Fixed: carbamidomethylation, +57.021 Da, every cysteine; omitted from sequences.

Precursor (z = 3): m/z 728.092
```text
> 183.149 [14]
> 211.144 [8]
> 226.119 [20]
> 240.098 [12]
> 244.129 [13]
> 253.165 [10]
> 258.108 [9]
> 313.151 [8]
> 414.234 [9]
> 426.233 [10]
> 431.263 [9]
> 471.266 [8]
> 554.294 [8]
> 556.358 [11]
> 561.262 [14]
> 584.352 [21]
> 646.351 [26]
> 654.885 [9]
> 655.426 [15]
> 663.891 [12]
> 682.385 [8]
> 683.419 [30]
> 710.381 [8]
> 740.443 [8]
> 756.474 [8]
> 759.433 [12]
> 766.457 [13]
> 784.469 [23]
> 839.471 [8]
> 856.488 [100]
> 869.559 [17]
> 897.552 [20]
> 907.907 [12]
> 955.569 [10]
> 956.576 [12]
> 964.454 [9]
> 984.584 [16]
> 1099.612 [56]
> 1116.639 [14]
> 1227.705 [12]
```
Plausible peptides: {"LRSNLVTLSDKVPLSQQGVK": "high"}
Modified residues: none; Bond coverage: 12 of 19; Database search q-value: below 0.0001; Source protein: 3-oxo-5-alpha-steroid 4-dehydrogenase (LMXM_25_1770, E9AXQ9); Residues: 60-79; Neutral mass: 2181.254 Da
Ion assignments: 856.488 = y8, 1099.612 = b10, 683.419 = b6, 646.351 = y6, 784.469 = b7, 584.352 = b5, 897.552 = b8, 869.559 = a8, 984.584 = b9, 655.426 = a6, 183.149 = int. PL-28, 766.457 = b7-18, 244.129 = int. DK, 759.433 = y7, 1227.705 = b11, 663.891 = b12^2, 556.358 = a5, 426.233 = int. PLSQ, 253.165 = b2-17, 654.885 = b12-18^2, 431.263 = y4, 414.234 = y4-17, 471.266 = b4, 211.144 = int. PL, 756.474 = a7, 554.294 = int. PLSQQ

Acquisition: Organism: Leishmania mexicana MHOM/GT/2001/U1103. Peptides were produced with trypsin as the protease. Fragmentation was carried out by HCD, with Q Exactive as the instrument.